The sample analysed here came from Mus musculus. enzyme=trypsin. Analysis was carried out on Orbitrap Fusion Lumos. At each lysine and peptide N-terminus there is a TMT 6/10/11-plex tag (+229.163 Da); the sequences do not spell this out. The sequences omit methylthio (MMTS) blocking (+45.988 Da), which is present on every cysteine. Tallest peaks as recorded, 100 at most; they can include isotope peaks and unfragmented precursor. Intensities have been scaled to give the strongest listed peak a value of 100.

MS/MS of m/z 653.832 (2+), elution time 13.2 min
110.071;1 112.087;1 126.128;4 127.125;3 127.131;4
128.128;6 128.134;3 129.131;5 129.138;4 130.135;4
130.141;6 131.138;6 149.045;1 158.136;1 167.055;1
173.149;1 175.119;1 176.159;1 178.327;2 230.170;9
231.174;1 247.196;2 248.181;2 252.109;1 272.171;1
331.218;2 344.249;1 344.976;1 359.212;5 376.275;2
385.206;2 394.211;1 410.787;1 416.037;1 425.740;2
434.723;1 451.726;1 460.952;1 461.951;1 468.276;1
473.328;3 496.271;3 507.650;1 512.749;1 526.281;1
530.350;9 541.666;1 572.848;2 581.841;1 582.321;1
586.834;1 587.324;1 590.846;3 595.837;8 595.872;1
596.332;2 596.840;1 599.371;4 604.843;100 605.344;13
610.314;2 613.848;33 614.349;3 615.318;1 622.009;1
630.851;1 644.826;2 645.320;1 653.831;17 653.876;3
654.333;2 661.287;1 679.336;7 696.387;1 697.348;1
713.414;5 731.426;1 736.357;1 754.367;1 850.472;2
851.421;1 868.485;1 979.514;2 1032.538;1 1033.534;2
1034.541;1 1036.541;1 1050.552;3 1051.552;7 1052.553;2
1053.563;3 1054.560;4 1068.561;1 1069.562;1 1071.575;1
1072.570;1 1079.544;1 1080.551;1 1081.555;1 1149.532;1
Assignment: EHNS[+79.9663]GPK, probability 99%
Molecular formula: C47[13C]8H90N13[15N]2O19P | Matched intensity: 66% | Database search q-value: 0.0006 | Protein match: Succinate--CoA ligase [ADP/GDP-forming] subunit alpha, mitochondrial (Suclg1, Q9WUM5) | Location: 272-278 | Taxon: Mus musculus | Order not shown by the fragments: none
What each peak is: 110.071 is imm. H, 126.128 is reporter, 127.125 is reporter, 127.131 is reporter, 128.128 is reporter, 128.134 is reporter, 129.131 is reporter, 129.138 is reporter, 130.135 is reporter, 130.141 is reporter, 131.138 is reporter, 230.170 is cleaved tag, 231.174 is cleaved tag M+1, 252.109 is HN internal, 331.218 is a1, 359.212 is b1, 376.275 is y1, 425.740 is y6-H3PO4++, 468.276 is a2, 473.328 is y2, 496.271 is b2, 530.350 is y3, 582.321 is a3, 599.371 is y4-H3PO4, 604.843 is prec-H3PO4++, 605.344 is prec-H3PO4++ M+1, 610.314 is b3, 644.826 is prec-H2O++, 653.831 is prec++, 654.333 is prec++ M+1, 679.336 is b4-H3PO4, 697.348 is y4, 713.414 is y5-H3PO4, 736.357 is b5-H3PO4, 850.472 is y6-H3PO4